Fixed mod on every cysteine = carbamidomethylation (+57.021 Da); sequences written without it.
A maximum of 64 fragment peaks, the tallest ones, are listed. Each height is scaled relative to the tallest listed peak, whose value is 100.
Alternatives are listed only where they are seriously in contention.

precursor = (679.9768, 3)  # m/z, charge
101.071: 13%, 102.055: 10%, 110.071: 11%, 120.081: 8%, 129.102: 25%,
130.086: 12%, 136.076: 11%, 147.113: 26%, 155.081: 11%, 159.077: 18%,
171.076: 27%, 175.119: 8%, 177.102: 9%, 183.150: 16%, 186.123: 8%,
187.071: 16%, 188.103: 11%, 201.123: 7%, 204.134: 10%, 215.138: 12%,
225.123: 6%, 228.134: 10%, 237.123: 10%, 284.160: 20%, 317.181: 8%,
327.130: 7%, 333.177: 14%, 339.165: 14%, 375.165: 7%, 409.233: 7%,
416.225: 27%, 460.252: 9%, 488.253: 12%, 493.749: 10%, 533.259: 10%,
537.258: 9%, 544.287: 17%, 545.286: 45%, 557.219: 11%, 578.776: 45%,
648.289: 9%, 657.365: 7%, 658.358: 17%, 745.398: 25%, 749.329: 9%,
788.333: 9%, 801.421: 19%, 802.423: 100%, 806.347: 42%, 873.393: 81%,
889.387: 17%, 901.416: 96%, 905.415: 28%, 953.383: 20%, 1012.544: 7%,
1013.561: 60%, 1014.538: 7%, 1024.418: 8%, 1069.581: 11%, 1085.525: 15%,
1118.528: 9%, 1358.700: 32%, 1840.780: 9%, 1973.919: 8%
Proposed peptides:
- LCRVEQDLAM(ox)GTDAEGEK - 98%
Modifications: oxidation on M10
Error: -2.8 ppm
Intensity explained: 28%
Bond coverage: 9 of 17
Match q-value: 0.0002
Fragment ions:
- 101.071: imm Q
- 102.055: imm E
- 129.102: y1-H2O
- 130.086: y1-NH3
- 147.113: y1
- 333.177: y3
- 375.165: y7²⁺
- 533.259: y5
- 648.289: y6
- 749.329: y7
- 788.333: y8-H2O
- 806.347: y8
- 889.387: y9-CH4SO
- 901.416: b7
- 953.383: y9
- 1024.418: y10
- 1085.525: b9

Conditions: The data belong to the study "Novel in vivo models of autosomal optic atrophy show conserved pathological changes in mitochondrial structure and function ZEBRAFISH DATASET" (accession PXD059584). The specimen is from Danio rerio. Experimental condition: material: larval heads. The proteins were cleaved with trypsin. The spectra were recorded on Q Exactive. Note that fragments of known charge are reported as if singly charged.